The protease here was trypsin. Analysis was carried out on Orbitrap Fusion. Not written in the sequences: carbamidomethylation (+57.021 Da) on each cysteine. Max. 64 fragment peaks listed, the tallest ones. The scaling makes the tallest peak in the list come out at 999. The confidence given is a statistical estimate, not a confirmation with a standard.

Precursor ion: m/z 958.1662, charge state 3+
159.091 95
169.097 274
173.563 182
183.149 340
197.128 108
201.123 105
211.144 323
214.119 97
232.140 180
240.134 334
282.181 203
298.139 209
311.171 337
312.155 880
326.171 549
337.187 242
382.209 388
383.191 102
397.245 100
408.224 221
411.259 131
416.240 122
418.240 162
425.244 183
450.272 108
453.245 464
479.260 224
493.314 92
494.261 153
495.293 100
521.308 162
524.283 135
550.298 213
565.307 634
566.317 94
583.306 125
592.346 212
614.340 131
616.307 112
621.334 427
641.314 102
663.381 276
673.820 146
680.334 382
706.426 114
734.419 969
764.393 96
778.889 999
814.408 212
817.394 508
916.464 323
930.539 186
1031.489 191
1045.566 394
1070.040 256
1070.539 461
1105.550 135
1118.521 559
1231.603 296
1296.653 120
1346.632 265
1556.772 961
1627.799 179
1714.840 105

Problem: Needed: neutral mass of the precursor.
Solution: The expression (m/z − 1.00728) × 3 evaluates to 2871.477 Da.

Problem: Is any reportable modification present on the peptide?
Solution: Modifications to report: none.

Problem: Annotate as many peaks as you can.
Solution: y14++ (778.889), b9+ (734.419), y14+ (1556.772), int(PVD) (312.155), y5+ (565.307), y10+ (1118.521), int(PLD) (326.171), y7+ (817.394), int(PAAAAA) (453.245), y20++ 13C (1070.539), b12+ (1045.566), int(PAAAA) (382.209), y6+ (680.334), a2+ (183.149), int(APAA) (311.171), int(APA) (240.134), y8+ (916.464), b2+ (211.144), y11+ (1231.603), b8+ (663.381), int(PA) (169.097), y12+ (1346.632), y20++ (1070.040), int(PAPA) (337.187), int(PAPAAA) (479.260), int(PAPAA) (408.224), b7+ (592.346), y15++ (814.408), b3+ (282.181), y9+ (1031.489), b11+ (930.539), y2+ (232.140), y15+ (1627.799), b6+ (521.308), y4+ (418.240), y12++ (673.820), y21++ (1105.550), int(PVDLSA) (583.306), a9+ (706.426), y11++ (616.307), int(PV) (197.128), b5+ (450.272), int(LS) (201.123), y16+ (1714.840), int(PLDLSD) (641.314), int(APVD) (383.191), int(AAA) (214.119), a6+ (493.314)

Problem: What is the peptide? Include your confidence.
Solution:
#1 LPAPAAAAAPVDLSAPLDLSDVHDFSVGR: high, 99%

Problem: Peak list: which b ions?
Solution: b2, b3, b5, b6, b7, b8, b9, b11 and b12.